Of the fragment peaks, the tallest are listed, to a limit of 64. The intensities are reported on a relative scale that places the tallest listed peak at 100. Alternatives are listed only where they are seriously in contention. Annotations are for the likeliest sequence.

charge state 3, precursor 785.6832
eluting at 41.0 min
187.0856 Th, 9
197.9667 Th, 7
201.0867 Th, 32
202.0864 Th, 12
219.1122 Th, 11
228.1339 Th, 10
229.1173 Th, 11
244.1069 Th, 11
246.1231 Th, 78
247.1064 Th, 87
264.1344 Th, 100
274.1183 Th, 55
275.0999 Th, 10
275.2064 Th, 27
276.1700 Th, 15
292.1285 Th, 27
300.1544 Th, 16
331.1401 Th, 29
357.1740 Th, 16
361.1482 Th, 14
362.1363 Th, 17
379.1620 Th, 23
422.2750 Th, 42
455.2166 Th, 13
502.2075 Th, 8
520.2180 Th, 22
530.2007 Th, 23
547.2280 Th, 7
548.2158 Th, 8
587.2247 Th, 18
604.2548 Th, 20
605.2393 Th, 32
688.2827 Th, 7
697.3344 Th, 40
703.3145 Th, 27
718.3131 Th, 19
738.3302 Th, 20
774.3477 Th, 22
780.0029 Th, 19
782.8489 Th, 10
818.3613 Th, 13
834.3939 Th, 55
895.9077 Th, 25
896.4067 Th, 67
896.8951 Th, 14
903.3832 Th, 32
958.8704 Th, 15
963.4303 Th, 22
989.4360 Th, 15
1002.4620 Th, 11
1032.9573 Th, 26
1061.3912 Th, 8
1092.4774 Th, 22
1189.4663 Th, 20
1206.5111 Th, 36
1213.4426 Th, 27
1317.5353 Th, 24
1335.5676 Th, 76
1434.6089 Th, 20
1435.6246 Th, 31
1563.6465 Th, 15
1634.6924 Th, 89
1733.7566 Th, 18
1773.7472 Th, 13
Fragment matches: 275.2064 is y2 +KK, 422.2750 is y3 +F, 697.3344 is y5 +C[+57.0215]D, 834.3939 is y6 +H, 963.4303 is y7 +E, 1092.4774 is y8 +E, 1206.5111 is y9 +N, 1335.5676 is y10 +E, 1434.6089 is y11 +V, 1563.6465 is y12 +E, 1634.6924 is y13 +A, 1733.7566 is y14 +V, 895.9077 is y15++ +G, 292.1285 is b2 +QY, 379.1620 is b3 +S, 1317.5353 is y10-H2O, 1773.7472 is y15-NH3, 274.1183 is b2-H2O, 275.0999 is b2-NH3, 361.1482 is b3-H2O, 362.1363 is b3-NH3, 547.2280 is b4-H2O, 548.2158 is b4-NH3, 604.2548 is b5-H2O, 605.2393 is b5-NH3, 703.3145 is b6-H2O, 774.3477 is b7-H2O, 903.3832 is b8-H2O, 1002.4620 is b9-H2O, 958.8704 is b16-NH3++, 264.1344 is a2, 780.0029 is precursor-NH3+++, 201.0867 is AE internal, 228.1339 is GVA internal, 229.1173 is EV internal, 244.1069 is WG internal, 276.1700 is FK internal, 300.1544 is VAE internal, 331.1401 is SWG internal, 357.1740 is GVAE internal, 1435.6246 is y11 iso1
Plausible peptides: {"QYSWGVAEVENEEHC[+57.0215]DFKK": 0.99}
Mods: carbamidomethylation on C15
Molecular formula: C103H147N27O35S
Monoisotopic mass: 2354.0274 Da
Precursor mass error: +0.2 ppm
Backbone bonds with an ion: 15 of 18
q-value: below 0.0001
Source protein: Septin-type G domain-containing protein (SMACR_02641, A0A8S9A615)
Protein's organism: Sordaria macrospora
Precursor neutral mass: 2354.028 Da
Residues whose order the peaks leave open: Q1-Y2, C15-D16

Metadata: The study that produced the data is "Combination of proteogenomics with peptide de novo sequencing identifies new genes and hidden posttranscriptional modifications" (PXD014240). Source organism: Sordaria macrospora. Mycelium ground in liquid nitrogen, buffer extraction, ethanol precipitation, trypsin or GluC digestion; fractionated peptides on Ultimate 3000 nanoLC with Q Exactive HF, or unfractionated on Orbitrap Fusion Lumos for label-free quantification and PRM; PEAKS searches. Experimental condition: strain: R19027 (wild type); genotype: wild type; genome: PRJNA391581; material: mycelium; time: 7 days; medium: BMM liquid medium; method: trypsin digestion, pH 8. Protease used: trypsin.